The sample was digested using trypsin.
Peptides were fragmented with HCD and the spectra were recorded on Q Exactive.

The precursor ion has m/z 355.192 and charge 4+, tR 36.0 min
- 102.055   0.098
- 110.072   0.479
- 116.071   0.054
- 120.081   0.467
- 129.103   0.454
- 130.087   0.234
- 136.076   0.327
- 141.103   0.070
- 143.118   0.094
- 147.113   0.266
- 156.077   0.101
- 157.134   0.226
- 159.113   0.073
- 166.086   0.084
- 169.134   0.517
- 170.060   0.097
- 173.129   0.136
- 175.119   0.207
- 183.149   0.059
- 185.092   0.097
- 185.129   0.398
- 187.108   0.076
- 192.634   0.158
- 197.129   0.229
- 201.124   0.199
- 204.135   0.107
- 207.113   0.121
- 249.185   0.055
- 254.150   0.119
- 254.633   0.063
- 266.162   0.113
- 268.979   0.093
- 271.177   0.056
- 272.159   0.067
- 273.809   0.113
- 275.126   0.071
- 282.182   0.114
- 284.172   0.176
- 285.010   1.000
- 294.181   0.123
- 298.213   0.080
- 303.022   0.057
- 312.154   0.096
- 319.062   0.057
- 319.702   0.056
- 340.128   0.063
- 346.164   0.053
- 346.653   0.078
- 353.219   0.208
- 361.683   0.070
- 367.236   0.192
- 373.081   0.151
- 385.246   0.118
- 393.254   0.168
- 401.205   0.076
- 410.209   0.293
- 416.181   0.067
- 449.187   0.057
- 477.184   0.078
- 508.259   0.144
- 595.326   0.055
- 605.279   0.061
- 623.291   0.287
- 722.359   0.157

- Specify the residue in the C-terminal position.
  That is lysine (K).

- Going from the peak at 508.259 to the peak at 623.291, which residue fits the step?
  They sit 115.032 apart, and that matches aspartate (D) (residue mass 115.027).

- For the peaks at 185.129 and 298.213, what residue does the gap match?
  The residue mass of leucine or isoleucine (L/I) is 113.084, which matches the gap of 113.084.

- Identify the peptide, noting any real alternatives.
  * IALSVDPVDSHHK [confident, 99%]

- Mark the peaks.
  110.072 = imm(H); 129.103 = y1-H2O; 130.087 = y1-NH3; 147.113 = y1; 157.134 = a2; 185.129 = b2; 254.150 = int. ALS-H2O; 254.633 = y4 2+; 266.162 = y2-H2O; 272.159 = int. ALS; 273.809 = y7 3+; 284.172 = y2; 298.213 = b3; 312.154 = int. VDP; 340.128 = int. DSH; 361.683 = y6 2+; 367.236 = b4-H2O; 385.246 = b4; 401.205 = y7-H2O 2+; 410.209 = y7 2+; 477.184 = int. DSHH; 508.259 = y4; 605.279 = y5-H2O; 623.291 = y5; 722.359 = y6

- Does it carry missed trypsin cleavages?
  No missed sites.

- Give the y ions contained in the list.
  y1, y2, y4, y5, y6 and y7.